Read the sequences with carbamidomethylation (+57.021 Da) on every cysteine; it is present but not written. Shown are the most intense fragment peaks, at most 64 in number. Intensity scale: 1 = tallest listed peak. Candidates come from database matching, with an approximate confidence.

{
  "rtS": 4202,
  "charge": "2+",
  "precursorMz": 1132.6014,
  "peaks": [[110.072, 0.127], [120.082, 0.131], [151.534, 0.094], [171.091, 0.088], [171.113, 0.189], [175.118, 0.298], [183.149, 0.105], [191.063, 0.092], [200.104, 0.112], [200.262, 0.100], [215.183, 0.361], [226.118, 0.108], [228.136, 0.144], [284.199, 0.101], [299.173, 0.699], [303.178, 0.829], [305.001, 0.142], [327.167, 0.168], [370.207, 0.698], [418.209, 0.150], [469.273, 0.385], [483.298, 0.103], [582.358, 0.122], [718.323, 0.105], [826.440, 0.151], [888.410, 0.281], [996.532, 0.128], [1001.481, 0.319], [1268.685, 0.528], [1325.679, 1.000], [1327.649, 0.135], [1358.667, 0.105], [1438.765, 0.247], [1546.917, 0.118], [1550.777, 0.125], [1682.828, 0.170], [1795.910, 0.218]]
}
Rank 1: AVQAVLDEIGPAVIGLNADDQR, 99%
Calculated mass: 2263.1808 Da
Error: +3.3 ppm
Source protein: Enolase (eno, P9WNL1)
Residues: 66-87
Neutral mass: 2263.188 Da
Order taken from the database: A1-V2, D7-E8, P11-I14, G15-L16, N17-D19
Assigned peaks:
  171.113 b_2+
  175.118 y_1+
  200.104 internal QA
  226.118 internal GPA
  228.136 internal VQ
  284.199 internal AVL
  299.173 b_3+
  303.178 y_2+
  370.207 b_4+
  418.209 y_3+
  469.273 b_5+
  582.358 b_6+
  718.323 y_6+
  826.440 b_8+
  888.410 y_8+
  996.532 b_10+
  1268.685 y_12+
  1325.679 y_13+
  1438.765 y_14+
  1550.777 y_15-NH3+
  1682.828 y_16+
  1795.910 y_17+

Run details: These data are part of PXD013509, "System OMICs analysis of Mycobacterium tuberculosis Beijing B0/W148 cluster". Sample origin: Mycobacterium tuberculosis. The sample: material: cells; medium: Middlebrook 7H9 with OADC; extract: whole-cell lysate, in-gel trypsin digest. The digestion used trypsin. Instrument: Q Exactive.